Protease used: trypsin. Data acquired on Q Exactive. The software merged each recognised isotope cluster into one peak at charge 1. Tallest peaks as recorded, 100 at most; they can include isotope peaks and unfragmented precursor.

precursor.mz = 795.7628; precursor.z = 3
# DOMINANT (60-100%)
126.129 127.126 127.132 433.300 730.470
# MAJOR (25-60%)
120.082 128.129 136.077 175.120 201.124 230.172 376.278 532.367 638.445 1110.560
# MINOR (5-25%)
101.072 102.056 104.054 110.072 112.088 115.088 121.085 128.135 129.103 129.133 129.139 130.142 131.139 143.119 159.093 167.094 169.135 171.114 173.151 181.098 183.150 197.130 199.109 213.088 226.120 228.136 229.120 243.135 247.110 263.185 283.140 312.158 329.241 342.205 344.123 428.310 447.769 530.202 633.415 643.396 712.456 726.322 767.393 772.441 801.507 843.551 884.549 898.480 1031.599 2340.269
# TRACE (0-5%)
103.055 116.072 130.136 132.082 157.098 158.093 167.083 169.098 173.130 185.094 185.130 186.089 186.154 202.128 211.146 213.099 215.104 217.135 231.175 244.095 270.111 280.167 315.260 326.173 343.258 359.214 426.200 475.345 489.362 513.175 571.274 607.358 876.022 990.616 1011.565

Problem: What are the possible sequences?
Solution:
- (tmt)-VVPIYTEMLPDYQGYVLR 99%

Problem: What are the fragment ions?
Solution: [(101.072, "immonium Q"), (102.056, "immonium E"), (104.054, "immonium M"), (112.088, "immonium R-NH3"), (126.129, "reporter ion"), (127.126, "reporter ion"), (127.132, "reporter ion"), (128.129, "reporter ion"), (128.135, "reporter ion"), (129.133, "reporter ion"), (129.139, "reporter ion"), (130.136, "reporter ion"), (130.142, "reporter ion"), (131.139, "reporter ion"), (136.077, "immonium Y"), (158.093, "y1-NH3"), (175.120, "y1"), (230.172, "intact tag"), (231.175, "intact tag isotope"), (326.173, "internal LPD"), (329.241, "b1"), (428.310, "b2"), (607.358, "y5"), (638.445, "b4"), (801.507, "b5"), (884.549, "b6-H2O"), (898.480, "y7"), (1031.599, "b7"), (1110.560, "y9")]